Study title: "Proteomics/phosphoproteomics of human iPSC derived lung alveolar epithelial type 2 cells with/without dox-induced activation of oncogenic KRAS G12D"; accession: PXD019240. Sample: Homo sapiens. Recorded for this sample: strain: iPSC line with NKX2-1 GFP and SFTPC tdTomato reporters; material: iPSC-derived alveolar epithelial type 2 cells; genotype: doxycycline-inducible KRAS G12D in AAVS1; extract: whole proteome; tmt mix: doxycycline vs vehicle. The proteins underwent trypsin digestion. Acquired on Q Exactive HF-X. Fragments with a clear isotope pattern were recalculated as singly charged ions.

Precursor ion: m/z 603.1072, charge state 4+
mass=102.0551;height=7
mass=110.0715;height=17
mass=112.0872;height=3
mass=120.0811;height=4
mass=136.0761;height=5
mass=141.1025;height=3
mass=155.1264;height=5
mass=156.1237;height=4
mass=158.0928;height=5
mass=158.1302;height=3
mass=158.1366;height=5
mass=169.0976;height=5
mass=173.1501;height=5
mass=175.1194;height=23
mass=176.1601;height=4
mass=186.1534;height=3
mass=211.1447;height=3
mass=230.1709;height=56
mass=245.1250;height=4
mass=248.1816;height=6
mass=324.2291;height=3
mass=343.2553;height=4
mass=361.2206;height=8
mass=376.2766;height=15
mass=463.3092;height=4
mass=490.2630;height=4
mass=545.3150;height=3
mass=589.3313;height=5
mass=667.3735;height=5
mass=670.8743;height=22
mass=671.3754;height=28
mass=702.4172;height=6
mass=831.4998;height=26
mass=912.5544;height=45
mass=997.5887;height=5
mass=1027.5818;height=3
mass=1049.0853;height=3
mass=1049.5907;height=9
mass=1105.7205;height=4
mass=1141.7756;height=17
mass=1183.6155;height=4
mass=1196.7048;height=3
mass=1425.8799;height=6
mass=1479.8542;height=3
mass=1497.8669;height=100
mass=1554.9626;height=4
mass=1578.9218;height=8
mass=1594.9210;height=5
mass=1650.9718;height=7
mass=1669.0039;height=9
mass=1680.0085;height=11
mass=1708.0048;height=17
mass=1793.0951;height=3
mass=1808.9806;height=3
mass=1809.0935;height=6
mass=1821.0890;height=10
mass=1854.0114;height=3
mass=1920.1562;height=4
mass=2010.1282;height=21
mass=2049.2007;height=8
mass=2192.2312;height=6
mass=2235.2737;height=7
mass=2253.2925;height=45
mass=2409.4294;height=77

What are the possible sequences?
[+229.1629]-EK[+229.1629]DGHK[+229.1629]DPLLVEVSR (prob. 99%)

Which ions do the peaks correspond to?
102.0551 (imm(E)), 110.0715 (imm(H)), 112.0872 (imm(R-NH3)), 158.0928 (y1-NH3), 175.1194 (y1), 211.1447 (int(PL)), 230.1709 (whole tag), 245.1250 (y2-NH3), 324.2291 (int(PLL)), 361.2206 (y3), 490.2630 (y4), 589.3313 (y5), 667.3735 (int(K[+229.1629]DGH)), 702.4172 (y6), 831.4998 (b3), 912.5544 (y8), 1027.5818 (y9), 1479.8542 (b7-H2O), 1497.8669 (b7), 1578.9218 (y12), 1594.9210 (b8), 1680.0085 (a9), 1708.0048 (b9), 1793.0951 (a10), 1821.0890 (b10), 1920.1562 (b11), 2049.2007 (b12)